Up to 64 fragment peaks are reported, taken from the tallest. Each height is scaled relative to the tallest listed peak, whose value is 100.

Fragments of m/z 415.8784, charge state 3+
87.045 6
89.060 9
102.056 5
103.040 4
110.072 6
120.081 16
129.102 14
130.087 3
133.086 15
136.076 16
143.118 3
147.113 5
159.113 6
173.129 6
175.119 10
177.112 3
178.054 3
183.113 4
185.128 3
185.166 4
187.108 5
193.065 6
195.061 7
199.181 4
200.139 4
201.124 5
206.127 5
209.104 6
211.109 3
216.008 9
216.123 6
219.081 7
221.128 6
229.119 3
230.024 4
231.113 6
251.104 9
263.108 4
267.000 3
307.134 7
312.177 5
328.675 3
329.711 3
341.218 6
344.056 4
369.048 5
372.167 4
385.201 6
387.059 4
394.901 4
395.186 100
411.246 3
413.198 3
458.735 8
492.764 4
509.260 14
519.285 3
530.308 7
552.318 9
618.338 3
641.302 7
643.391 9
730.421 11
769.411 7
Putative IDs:
  [+42.0106]-SVTFKDDVHR (prob. 99%)
Modified residues: acetylation on the N-terminus
Calculated monoisotopic mass: 1244.6150 Da
Mass error: -1.3 ppm
Explained intensity: 20%
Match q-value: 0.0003
Source protein: Ribosomal lysine N-methyltransferase 3 (RKM3, P38222)
Residues: 2-11
Organism: Saccharomyces cerevisiae
Ion assignments:
175.119,y1
312.177,y2
411.246,y3
206.127,y3²⁺
641.302,y5
385.201,y6²⁺
458.735,y7²⁺
509.260,y8²⁺
229.119,b2
211.109,b2-H2O
102.056,a1
201.124,a2
110.072,imm. H
120.081,imm. F

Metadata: Sample: Saccharomyces cerevisiae. Sample details: treatment: anti-FLAG pull-down (bait Xrn1-FLAG); extract: SDS-PAGE in-gel tryptic digest. Digestion of the proteins employed trypsin. Spectra were recorded on Q Exactive using HCD fragmentation.